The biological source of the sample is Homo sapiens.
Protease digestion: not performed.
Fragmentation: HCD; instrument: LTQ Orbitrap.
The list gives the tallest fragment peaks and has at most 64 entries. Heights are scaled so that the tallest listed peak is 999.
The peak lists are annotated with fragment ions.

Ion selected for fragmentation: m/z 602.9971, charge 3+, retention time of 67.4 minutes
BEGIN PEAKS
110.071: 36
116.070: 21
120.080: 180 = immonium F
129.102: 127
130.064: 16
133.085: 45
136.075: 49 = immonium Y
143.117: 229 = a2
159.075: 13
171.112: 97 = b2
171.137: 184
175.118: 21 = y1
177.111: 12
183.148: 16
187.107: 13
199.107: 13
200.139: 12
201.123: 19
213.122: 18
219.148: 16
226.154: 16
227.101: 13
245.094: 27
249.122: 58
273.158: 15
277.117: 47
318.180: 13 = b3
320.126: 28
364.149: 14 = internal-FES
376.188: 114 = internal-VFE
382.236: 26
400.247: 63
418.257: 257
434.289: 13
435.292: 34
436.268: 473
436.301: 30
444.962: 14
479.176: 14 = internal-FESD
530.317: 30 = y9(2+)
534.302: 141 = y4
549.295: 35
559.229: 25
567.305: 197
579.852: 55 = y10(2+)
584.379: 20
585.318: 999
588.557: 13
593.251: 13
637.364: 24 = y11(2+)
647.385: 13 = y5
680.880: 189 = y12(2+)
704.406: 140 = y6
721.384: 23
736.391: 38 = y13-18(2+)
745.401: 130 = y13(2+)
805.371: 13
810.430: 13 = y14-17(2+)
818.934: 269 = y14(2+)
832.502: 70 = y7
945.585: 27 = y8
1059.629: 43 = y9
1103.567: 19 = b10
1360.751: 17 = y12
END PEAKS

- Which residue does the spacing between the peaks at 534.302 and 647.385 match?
  gap=113.083; residue=leucine or isoleucine (L/I); residue mass=113.084

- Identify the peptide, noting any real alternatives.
  * AVFESDVNLKGIPVYR [secure]